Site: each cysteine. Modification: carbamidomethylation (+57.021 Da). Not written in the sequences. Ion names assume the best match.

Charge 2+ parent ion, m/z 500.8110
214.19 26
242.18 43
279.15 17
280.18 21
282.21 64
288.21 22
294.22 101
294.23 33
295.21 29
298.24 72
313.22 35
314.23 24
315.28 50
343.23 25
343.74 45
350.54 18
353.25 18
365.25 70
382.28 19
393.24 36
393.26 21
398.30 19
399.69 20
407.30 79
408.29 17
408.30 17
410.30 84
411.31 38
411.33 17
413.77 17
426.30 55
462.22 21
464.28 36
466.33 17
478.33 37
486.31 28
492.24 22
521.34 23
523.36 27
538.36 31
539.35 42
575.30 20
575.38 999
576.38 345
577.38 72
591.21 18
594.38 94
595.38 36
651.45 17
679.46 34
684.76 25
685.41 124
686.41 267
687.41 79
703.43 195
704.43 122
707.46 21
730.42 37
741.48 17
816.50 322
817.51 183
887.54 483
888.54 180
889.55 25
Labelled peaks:
m/z 294.22: y2 +KF
m/z 407.30: y3 +L
m/z 478.33: y4 +A
m/z 575.38: y5 +P
m/z 288.21: y5++
m/z 703.43: y6 +Q
m/z 816.50: y7 +L
m/z 887.54: y8 +A
m/z 298.24: b3 +IAL
m/z 426.30: b4 +Q
m/z 523.36: b5 +P
m/z 594.38: b6 +A
m/z 707.46: b7 +L
m/z 685.41: y6-H2O
m/z 686.41: y6-NH3
m/z 280.18: b3-H2O
m/z 679.46: a7
m/z 576.38: y5 isotope
m/z 595.38: b6 isotope
m/z 687.41: y6-NH3 isotope
m/z 888.54: y8 isotope
Possible peptides: {"IALQPALKF": "very high, 99%"}
Elemental formula: C49H81N11O11
Intensity explained: 70%
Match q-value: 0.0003
From protein: Superoxide dismutase [Mn], mitochondrial (SOD2, P04179)
Position in protein: 82-90
Species: Homo sapiens
Observed mass: 999.607 Da
Cleavage: one end was not made by the enzyme

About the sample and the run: The sample analysed here came from Homo sapiens. Sample conditions: material: neural retina; clinical group: healthy (no visual impairment). Cleavage enzyme: chymotrypsin. Recorded on timsTOF Pro 2. Fragment m/z values are accurate only to about 0.5.